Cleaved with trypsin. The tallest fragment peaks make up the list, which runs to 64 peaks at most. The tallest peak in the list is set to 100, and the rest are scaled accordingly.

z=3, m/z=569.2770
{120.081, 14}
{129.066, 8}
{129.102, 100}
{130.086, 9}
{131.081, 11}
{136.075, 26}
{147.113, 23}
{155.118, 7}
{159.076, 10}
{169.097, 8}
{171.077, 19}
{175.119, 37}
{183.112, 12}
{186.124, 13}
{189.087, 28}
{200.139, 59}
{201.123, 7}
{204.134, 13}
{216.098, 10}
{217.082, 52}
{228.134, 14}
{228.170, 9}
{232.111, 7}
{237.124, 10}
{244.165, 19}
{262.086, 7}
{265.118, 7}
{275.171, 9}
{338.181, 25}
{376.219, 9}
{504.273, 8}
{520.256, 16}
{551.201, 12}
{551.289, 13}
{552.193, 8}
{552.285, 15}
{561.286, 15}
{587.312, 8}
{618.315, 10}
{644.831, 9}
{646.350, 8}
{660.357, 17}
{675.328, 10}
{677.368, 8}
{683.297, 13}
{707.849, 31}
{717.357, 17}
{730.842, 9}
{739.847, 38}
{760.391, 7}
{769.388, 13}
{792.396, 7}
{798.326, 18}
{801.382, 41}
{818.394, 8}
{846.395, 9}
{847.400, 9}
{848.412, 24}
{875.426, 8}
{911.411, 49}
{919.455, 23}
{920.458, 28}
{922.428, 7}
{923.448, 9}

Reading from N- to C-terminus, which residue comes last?
Lysine (K)

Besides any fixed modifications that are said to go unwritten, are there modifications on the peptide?
Yes, the peptide bears oxidation on M4.

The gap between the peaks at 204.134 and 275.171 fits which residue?
Peak-to-peak difference 71.037; matches alanine (A), residue mass 71.037.

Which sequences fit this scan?
NLEM(ox)RVEAENGATAGK
Estimated probability: 0.99

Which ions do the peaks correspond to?
y1-H2O (129.102), y1-NH3 (130.086), y1 (147.113), y2-H2O (186.124), a2 (200.139), y2 (204.134), b2 (228.134), y3 (275.171), y4 (376.219), y6 (504.273), y7 (618.315), y13²⁺ (675.328), y14-CH4SO²⁺ (707.849), y14-H2O²⁺ (730.842), y14²⁺ (739.847), y9 (818.394)